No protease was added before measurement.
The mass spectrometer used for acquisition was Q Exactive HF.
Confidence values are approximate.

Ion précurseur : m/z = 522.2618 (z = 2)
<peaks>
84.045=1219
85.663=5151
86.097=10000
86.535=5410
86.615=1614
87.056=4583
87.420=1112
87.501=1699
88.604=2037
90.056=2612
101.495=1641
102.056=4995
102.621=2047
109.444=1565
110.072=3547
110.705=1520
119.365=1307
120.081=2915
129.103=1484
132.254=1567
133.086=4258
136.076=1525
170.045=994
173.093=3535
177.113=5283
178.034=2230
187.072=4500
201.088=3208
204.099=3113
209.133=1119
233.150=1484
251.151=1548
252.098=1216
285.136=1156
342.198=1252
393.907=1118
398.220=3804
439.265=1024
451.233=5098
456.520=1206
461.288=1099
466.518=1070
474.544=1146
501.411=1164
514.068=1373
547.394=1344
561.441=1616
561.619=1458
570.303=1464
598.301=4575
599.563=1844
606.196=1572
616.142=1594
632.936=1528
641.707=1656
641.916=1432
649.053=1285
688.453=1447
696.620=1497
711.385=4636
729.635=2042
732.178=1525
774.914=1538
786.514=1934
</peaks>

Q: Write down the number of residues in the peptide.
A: 9 residues in total.

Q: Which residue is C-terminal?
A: A = alanine.

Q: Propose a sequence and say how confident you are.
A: AEIHFLENA
Est. probability: 99%
Other candidates: none in contention

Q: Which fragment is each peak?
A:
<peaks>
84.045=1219 E-H2O immonium
85.663=5151 ?
86.097=10000 L/I immonium
86.535=5410 ?
86.615=1614 ?
87.056=4583 N immonium
87.420=1112 ?
87.501=1699 ?
88.604=2037 ?
90.056=2612 y1
101.495=1641 ?
102.056=4995 E immonium
102.621=2047 ?
109.444=1565 ?
110.072=3547 H immonium
110.705=1520 ?
119.365=1307 ?
120.081=2915 F immonium
129.103=1484 ?
132.254=1567 ?
133.086=4258 ?
136.076=1525 ?
170.045=994 ?
173.093=3535 a2
177.113=5283 ?
178.034=2230 ?
187.072=4500 y2-NH3
201.088=3208 b2
204.099=3113 y2
209.133=1119 ?
233.150=1484 ?
251.151=1548 ?
252.098=1216 ?
285.136=1156 ?
342.198=1252 ?
393.907=1118 ?
398.220=3804 int IHF
439.265=1024 ?
451.233=5098 b4
456.520=1206 ?
461.288=1099 ?
466.518=1070 ?
474.544=1146 ?
501.411=1164 ?
514.068=1373 ?
547.394=1344 ?
561.441=1616 ?
561.619=1458 ?
570.303=1464 a5
598.301=4575 b5
599.563=1844 ?
606.196=1572 ?
616.142=1594 ?
632.936=1528 ?
641.707=1656 ?
641.916=1432 ?
649.053=1285 ?
688.453=1447 ?
696.620=1497 ?
711.385=4636 b6
729.635=2042 ?
732.178=1525 ?
774.914=1538 ?
786.514=1934 ?
</peaks>

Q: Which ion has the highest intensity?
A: The ion observed at m/z 86.097 is L/I immonium. It represents the immonium ion of leucine or isoleucine.

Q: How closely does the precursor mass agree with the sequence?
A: The calculated m/z equals 522.2615; accordingly, the error equals +0.7 ppm.